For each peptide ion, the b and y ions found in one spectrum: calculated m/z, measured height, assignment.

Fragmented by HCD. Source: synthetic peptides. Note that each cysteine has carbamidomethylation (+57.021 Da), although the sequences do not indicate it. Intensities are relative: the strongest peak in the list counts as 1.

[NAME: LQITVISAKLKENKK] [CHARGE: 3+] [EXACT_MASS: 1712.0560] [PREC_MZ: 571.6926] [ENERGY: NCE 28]
147.113 0.04 y1,
242.150 0.44 b2,
275.208 0.01 y2,
355.234 0.04 b3,
389.251 0.02 y3,
479.806 0.01 y8++,
518.293 0.02 y4,
523.322 0.04 y9++,
579.864 0.12 y10++,
629.398 0.10 y11++,
646.388 0.01 y5,
679.922 0.43 y12++,
736.464 1.00 y13++,
759.472 0.03 y6,
783.983 0.01 b14++,
800.493 0.12 y14++,
887.567 0.01 y7,
958.604 0.02 y8,
1045.636 0.03 y9,
1158.720 0.01 y10
$$$$

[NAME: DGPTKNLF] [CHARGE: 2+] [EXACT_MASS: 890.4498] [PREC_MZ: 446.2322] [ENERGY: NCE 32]
166.086 1.00 y1,
173.056 0.09 b2,
270.108 0.02 b3,
279.170 0.06 y2,
360.208 0.30 y6++,
371.156 0.05 b4,
393.213 0.02 y3,
499.251 0.07 b5,
521.308 0.10 y4,
613.294 0.34 b6,
622.356 0.17 y5,
719.409 0.06 y6,
726.378 0.12 b7
$$$$

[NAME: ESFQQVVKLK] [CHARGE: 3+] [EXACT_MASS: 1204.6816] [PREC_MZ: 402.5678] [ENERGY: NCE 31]
147.113 0.64 y1,
217.082 0.02 b2,
244.184 0.09 y4++,
260.197 0.70 y2,
293.718 0.11 y5++,
357.747 0.08 y6++,
388.292 0.81 y3,
421.777 0.17 y7++,
487.360 1.00 y4,
492.209 0.04 b4,
495.311 0.21 y8++,
538.827 0.08 y9++,
586.429 0.55 y5,
620.267 0.02 b5,
714.487 0.40 y6,
842.546 0.09 y7
$$$$

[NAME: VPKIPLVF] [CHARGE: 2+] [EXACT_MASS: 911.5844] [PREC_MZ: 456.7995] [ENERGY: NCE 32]
166.086 0.88 y1,
265.155 0.19 y2,
325.223 0.18 b3,
407.265 0.15 y7++,
438.307 0.47 b4,
475.292 0.18 y4,
535.360 0.23 b5,
648.444 1.00 b6,
716.471 0.13 y6,
747.513 0.26 b7,
813.523 0.33 y7
$$$$

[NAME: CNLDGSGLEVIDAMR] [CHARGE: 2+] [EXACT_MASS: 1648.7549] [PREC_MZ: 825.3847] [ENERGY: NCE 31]
175.119 0.22 y1,
275.081 1.00 b2,
306.159 0.05 y2,
377.197 0.38 y3,
388.165 0.37 b3,
492.223 0.34 y4,
503.192 0.16 b4,
605.308 0.38 y5,
704.267 0.03 b7,
704.376 0.29 y6,
817.351 0.12 b8,
833.419 0.53 y7,
946.503 0.16 y8,
1003.524 0.61 y9,
1090.556 0.33 y10,
1147.578 0.83 y11,
1262.604 0.86 y12,
1375.689 0.27 y13
$$$$

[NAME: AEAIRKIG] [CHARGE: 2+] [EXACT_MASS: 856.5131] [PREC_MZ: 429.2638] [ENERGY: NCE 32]
189.123 0.06 y2,
201.087 0.36 b2,
272.124 0.06 b3,
317.218 0.04 y3,
329.224 0.20 y6++,
391.748 0.12 b7++,
393.745 0.12 y7++,
473.319 0.11 y4,
541.309 0.02 b5,
586.404 0.19 y5,
657.441 1.00 y6,
669.404 0.24 b6,
786.483 0.21 y7
$$$$

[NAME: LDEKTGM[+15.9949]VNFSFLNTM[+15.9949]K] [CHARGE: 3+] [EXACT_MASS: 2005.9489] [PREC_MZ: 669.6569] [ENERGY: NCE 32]
147.113 0.11 y1,
229.118 0.60 b2,
294.148 0.19 y2,
358.161 0.11 b3,
385.199 0.04 y6++,
395.196 0.30 y3,
396.184 0.22 b7++,
502.740 0.24 b9++,
509.239 0.55 y4,
576.274 0.24 b10++,
587.304 0.09 b5,
622.323 0.71 y5,
644.325 0.11 b6,
761.357 0.03 y13++,
769.391 0.69 y6,
791.360 0.39 b7,
825.405 0.10 y14++,
856.423 1.00 y7,
857.411 0.37 b15++,
889.926 0.08 y15++,
890.429 0.35 b8,
947.440 0.17 y16++,
1003.492 0.40 y8,
1004.472 0.50 b9,
1117.535 0.15 y9
$$$$

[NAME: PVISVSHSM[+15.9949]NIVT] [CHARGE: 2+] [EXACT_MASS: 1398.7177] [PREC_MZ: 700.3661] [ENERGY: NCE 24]
120.066 0.02 y1,
197.128 0.16 b2,
219.134 0.12 y2,
310.213 0.07 b3,
397.245 0.02 b4,
477.739 0.01 b9++,
534.761 0.61 b10++,
591.303 1.00 b11++,
640.837 0.30 b12++,
720.404 0.02 b7,
904.419 0.03 y8,
954.471 0.03 b9,
1068.514 0.11 b10,
1090.520 0.04 y10,
1181.598 0.16 b11,
1203.604 0.06 y11,
1280.667 0.01 b12
$$$$

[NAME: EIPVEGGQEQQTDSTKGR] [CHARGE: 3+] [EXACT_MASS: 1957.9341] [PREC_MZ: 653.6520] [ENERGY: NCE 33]
175.119 0.02 y1,
232.140 0.16 y2,
243.134 0.11 b2,
274.661 0.05 y5++,
332.175 0.02 y6++,
360.235 0.08 y3,
382.698 0.07 y7++,
461.283 0.06 y4,
510.757 0.02 y9++,
548.315 0.29 y5,
575.278 0.06 y10++,
639.308 0.05 y11++,
663.342 0.24 y6,
667.818 0.13 y12++,
696.329 0.56 y13++,
760.850 1.00 y14++,
764.390 0.42 y7,
810.399 0.36 b8,
858.911 0.74 y16++,
864.408 0.02 b16++,
892.448 0.29 y8,
1020.507 0.15 y9,
1149.549 0.11 y10,
1391.651 0.06 y13,
1520.694 0.05 y14
$$$$

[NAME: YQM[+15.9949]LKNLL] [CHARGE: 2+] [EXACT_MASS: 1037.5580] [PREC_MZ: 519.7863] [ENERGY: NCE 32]
132.102 0.86 y1,
245.186 0.29 y2,
292.129 1.00 b2,
359.229 0.06 y3,
397.697 0.13 b6++,
439.165 0.48 b3,
454.239 0.07 b7++,
487.324 0.38 y4,
552.249 0.28 b4,
600.408 0.27 y5,
680.344 0.23 b5,
747.443 0.69 y6,
794.387 0.67 b6,
875.502 0.09 y7,
907.471 0.21 b7
$$$$

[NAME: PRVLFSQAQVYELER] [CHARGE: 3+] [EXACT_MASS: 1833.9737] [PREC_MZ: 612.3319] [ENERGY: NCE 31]
175.119 0.13 y1,
254.161 0.03 b2,
304.162 0.06 y2,
307.195 0.03 b5++,
350.711 0.04 b6++,
353.230 0.02 b3,
355.179 0.05 y5++,
414.740 0.18 b7++,
417.246 0.17 y3,
450.259 0.13 b8++,
466.314 0.13 b4,
514.288 0.14 b9++,
546.288 0.25 y4,
563.822 0.04 b10++,
613.382 0.20 b5,
700.414 0.13 b6,
709.352 1.00 y5,
808.420 0.57 y6,
828.473 0.30 b7,
899.510 0.22 b8,
936.479 0.23 y7,
1007.516 0.17 y8,
1027.568 0.20 b9,
1126.637 0.04 b10
$$$$

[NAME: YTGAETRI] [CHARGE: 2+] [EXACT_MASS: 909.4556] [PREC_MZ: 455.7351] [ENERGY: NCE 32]
132.102 0.03 y1,
265.118 0.10 b2,
288.203 0.02 y2,
322.140 0.01 b3,
374.203 0.01 y7++,
389.251 0.21 y3,
518.293 0.12 y4,
589.330 0.11 y5,
646.352 1.00 y6,
747.400 0.43 y7
$$$$